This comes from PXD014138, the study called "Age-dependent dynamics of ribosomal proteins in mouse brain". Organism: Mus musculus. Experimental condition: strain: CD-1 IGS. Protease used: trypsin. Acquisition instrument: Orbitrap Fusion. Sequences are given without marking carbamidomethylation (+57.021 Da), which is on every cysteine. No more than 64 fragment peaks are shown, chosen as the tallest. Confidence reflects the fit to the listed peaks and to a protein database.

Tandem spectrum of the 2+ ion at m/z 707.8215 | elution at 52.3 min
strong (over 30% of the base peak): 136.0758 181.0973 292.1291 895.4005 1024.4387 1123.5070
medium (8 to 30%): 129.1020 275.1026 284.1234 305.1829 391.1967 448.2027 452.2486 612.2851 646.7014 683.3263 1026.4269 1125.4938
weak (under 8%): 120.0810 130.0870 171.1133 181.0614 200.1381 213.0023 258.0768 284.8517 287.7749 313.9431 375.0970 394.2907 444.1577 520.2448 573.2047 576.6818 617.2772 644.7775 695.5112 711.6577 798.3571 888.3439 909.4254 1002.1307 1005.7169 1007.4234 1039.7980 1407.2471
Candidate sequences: no peptide assigned
Precursor neutral mass: 1413.628 Da